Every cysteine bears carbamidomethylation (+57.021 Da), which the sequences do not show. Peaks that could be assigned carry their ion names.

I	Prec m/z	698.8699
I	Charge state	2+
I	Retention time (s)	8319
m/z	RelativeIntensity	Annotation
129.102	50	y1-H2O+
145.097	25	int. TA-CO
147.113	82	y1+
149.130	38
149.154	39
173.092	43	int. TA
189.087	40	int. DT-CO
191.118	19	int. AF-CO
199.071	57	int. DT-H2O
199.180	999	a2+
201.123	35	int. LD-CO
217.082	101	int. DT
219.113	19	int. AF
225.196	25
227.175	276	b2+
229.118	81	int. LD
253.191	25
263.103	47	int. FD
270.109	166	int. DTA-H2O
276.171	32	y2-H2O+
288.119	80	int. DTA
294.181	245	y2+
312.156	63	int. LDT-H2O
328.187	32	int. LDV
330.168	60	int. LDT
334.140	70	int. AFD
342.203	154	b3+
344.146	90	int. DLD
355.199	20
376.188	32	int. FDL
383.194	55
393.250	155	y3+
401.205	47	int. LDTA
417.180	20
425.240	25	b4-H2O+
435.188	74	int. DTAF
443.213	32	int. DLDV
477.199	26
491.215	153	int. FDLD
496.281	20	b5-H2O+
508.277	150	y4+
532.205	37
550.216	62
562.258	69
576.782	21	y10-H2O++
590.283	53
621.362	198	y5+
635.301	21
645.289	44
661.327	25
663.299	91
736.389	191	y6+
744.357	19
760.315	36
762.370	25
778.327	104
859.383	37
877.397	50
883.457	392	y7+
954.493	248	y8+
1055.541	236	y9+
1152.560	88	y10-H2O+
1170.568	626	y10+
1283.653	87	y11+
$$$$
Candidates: {"LLDTAFDLDVFK": "99%"}
Modifications: none | Formula: C66H101N13O20 | Calculated mass: 1395.7286 Da | Error: -2.4 ppm | Bond coverage: 11 of 11 | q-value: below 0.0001 | Source protein: 2-oxoglutarate dehydrogenase complex component E1 (OGDH, Q02218) | Protein positions: 1009-1020 | Organism: Homo sapiens | Precursor neutral mass: 1395.725 Da

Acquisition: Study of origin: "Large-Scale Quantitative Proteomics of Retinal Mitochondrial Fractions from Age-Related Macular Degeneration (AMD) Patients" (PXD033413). The sample derives from Homo sapiens. The proteins underwent trypsin digestion. Acquisition instrument: Orbitrap Fusion Lumos.